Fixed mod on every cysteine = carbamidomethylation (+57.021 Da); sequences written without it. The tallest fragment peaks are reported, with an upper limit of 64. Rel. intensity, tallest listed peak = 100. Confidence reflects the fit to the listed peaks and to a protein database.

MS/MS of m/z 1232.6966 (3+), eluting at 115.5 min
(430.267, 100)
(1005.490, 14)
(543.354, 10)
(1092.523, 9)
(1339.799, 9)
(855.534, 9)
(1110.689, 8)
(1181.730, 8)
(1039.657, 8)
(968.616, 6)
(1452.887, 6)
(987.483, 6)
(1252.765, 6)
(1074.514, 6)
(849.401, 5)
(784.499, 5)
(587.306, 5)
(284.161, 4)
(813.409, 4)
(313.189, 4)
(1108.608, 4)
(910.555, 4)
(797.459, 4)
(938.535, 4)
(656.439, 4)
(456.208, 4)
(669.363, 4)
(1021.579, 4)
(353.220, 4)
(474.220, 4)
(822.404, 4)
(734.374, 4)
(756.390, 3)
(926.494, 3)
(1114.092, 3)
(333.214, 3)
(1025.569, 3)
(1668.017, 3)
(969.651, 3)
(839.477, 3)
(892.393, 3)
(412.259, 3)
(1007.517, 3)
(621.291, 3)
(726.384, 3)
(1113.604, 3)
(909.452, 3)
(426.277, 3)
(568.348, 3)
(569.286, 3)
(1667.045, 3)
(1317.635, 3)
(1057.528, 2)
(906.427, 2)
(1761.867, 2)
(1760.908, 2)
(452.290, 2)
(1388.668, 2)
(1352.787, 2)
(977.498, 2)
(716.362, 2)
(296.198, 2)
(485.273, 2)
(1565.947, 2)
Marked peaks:
- 333.214: y3+
- 430.267: y4+
- 543.354: y5+
- 656.439: y6+
- 784.499: y7+
- 855.534: y8+
- 968.616: y9+
- 1039.657: y10+
- 1110.689: y11+
- 1181.730: y12+
- 1252.765: y13+
- 1339.799: y14+
- 1452.887: y15+
- 474.220: b5+
- 587.306: b6+
- 734.374: b7+
- 849.401: b8+
- 906.427: b9+
- 1005.490: b10+
- 1092.523: b11+
- 1317.635: b14+
- 1388.668: b15+
- 412.259: y4-H2O+
- 456.208: b5-H2O+
- 716.362: b7-H2O+
- 987.483: b10-H2O+
- 1074.514: b11-H2O+
- 977.498: a10+
- 284.161: internal VSP
- 313.189: internal LAQ
- 452.290: internal QLIP
Call: IDSASLFDGVSPGAASSVVGLVTLISAAAALAQLIPVSK (very likely)
Formula: C166H279N41O53
Theoretical neutral mass: 3695.0397 Da
Bond coverage: 22 of 38
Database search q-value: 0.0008
Observed mass: 3695.068 Da
Stretches of unproven order: I1-S5, P12-A14, S16-L24, V37-K39

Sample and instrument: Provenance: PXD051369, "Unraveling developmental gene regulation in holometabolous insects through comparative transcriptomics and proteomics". The sample was sourced from Bombyx mori. Recorded for this sample: material: whole animal; time: pupa, day 3 post-pupation; stage: pupa. enzyme=trypsin. Tandem mass spectra were obtained on Orbitrap Exploris 480 by means of HCD fragmentation.